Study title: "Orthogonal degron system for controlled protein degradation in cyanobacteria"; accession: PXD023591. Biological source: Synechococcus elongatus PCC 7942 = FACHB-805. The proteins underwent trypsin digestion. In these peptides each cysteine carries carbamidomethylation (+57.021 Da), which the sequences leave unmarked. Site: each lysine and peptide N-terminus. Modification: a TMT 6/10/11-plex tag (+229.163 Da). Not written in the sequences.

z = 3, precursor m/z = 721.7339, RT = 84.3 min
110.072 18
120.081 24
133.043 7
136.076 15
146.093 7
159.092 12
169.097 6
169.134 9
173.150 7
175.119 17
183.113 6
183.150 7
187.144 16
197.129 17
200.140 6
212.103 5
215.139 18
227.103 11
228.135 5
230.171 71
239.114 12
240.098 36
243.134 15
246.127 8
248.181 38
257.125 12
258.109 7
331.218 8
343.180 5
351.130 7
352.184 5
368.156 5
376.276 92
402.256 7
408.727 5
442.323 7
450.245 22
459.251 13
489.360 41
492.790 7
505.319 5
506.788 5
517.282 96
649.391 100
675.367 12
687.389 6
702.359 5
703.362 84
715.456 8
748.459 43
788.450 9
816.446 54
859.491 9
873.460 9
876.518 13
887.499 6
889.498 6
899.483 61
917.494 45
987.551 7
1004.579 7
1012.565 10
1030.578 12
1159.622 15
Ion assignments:
133.043,imm C(cam)
159.092,imm W
187.144,int LT-CO
197.129,int LT-H2O
200.140,int QV-CO
215.139,int LT
228.135,int QV
230.171,cleaved tag
240.098,int EQ-H2O
243.134,int LE
257.125,int QQ
258.109,int EQ
331.218,b(1)
376.276,y(1)
402.256,b(2)
489.360,y(2)
517.282,b(3)
649.391,y(3)
675.367,a(4)
703.362,b(4)
748.459,y(4)
788.450,a(5)
816.446,b(5)
859.491,y(5)-NH3
876.518,y(5)
889.498,a(6)
899.483,b(6)-H2O
917.494,b(6)
987.551,y(6)-NH3
1004.579,y(6)
1012.565,b(7)-H2O
1030.578,b(7)
1159.622,b(8)
Call: TADWLTLEQQVCLK
Probability: 0.99
Other possibilities: none in contention
Modifications: only the fixed ones | Calculated monoisotopic mass: 2162.1811 Da | Protein match: DUF1817 domain-containing protein (Synpcc7942_1106, Q31P83) | Protein positions: 29-42 | Organism: Synechococcus elongatus